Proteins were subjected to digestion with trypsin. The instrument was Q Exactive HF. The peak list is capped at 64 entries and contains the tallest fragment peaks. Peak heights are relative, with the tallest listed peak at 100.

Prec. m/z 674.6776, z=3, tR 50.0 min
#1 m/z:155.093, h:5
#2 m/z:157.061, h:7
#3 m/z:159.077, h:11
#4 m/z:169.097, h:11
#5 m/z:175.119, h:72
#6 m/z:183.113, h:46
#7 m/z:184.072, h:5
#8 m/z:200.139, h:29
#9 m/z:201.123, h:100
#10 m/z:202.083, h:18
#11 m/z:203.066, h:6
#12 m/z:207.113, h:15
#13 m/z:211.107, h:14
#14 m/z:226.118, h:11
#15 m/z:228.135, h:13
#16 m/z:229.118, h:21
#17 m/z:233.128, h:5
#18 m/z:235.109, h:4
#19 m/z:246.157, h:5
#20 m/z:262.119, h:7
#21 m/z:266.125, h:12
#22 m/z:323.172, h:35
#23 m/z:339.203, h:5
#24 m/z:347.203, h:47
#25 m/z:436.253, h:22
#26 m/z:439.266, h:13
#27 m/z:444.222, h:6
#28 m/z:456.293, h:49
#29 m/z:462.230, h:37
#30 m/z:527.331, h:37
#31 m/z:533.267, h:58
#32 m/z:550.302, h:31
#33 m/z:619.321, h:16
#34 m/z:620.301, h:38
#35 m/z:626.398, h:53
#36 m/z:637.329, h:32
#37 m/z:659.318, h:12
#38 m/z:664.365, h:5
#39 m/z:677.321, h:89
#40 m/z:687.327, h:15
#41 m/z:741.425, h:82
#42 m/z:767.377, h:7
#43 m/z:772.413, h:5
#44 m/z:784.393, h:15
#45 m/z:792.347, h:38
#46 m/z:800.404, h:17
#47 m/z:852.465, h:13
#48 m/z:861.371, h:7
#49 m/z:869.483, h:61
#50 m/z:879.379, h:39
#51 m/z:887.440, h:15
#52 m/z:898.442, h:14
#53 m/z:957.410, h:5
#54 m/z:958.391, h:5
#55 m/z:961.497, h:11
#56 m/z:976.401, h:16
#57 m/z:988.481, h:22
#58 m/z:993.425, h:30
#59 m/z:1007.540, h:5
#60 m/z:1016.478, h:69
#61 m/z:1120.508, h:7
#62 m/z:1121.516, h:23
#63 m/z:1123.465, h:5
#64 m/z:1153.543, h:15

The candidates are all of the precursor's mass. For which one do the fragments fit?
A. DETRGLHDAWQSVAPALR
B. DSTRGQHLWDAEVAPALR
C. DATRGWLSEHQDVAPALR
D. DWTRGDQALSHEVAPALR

Candidate C.

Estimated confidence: 99%
Assignments: 159.077 [a2+]; 175.119 [y1+]; 339.203 [int. VAPA]; 439.266 [y4-NH3+]; 444.222 [b4+]; 456.293 [y4+]; 527.331 [y5+]; 626.398 [y6+]; 687.327 [b6+]; 741.425 [y7+]; 772.413 [a7+]; 800.404 [b7+]; 852.465 [y8-NH3+]; 869.483 [y8+]; 887.440 [b8+]; 988.481 [a9+]; 1016.478 [b9+]; 1153.543 [b10+]